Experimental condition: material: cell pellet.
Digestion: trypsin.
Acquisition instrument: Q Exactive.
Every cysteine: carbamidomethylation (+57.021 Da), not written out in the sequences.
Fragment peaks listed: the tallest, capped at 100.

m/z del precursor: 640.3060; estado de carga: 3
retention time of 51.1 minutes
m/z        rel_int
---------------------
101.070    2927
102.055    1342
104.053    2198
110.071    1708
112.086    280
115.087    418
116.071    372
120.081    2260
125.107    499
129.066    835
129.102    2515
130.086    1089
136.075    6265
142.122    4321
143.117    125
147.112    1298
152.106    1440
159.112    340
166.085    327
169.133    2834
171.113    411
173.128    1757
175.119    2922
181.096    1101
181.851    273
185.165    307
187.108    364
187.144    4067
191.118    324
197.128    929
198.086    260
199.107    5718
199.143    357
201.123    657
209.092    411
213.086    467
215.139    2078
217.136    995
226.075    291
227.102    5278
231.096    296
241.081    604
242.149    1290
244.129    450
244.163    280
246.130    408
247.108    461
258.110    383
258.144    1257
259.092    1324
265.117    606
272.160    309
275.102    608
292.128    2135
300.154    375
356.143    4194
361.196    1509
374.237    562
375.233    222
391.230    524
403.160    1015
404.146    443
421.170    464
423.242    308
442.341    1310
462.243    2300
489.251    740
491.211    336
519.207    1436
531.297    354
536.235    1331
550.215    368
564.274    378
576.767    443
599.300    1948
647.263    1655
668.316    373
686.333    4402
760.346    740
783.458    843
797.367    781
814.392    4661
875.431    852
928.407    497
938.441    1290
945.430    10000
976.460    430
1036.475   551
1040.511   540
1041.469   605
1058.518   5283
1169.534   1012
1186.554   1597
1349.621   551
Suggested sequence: LTPEEYQIMQSHTWR 99%
Chemical formula: C85H127N23O26S | Monoisotopic mass: 1917.9043 Da | Mass error: -4.2 ppm | Matched intensity: 67% | Backbone bonds with an ion: 10 of 14 | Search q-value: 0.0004 | Measured neutral mass: 1917.896 Da | Residues the ladder does not order: L1-T2, P3-E5, Y6-Q7
Annotated peaks:
101.070 → imm. Q
102.055 → imm. E
104.053 → imm. M
110.071 → imm. H
112.086 → imm. R-NH3
136.075 → imm. Y
171.113 → internal TP-CO
175.119 → y1
181.096 → internal TP-H2O
187.144 → a2
197.128 → b2-H2O
199.107 → internal TP
209.092 → internal PE-H2O
215.139 → b2
227.102 → internal PE
231.096 → internal EE-CO
241.081 → internal EE-H2O
242.149 → internal QI
259.092 → internal EE
292.128 → internal YQ
300.154 → y4 2+
356.143 → internal PEE
361.196 → y2
403.160 → internal EYQ-H2O
421.170 → internal EYQ
462.243 → y3
519.207 → internal PEEY
599.300 → y4
647.263 → internal PEEYQ
668.316 → y5-H2O
686.333 → y5
760.346 → internal PEEYQI
797.367 → y6-NH3
814.392 → y6
928.407 → y7-NH3
945.430 → y7
1040.511 → y8-H2O
1058.518 → y8
1169.534 → y9-NH3
1349.621 → y10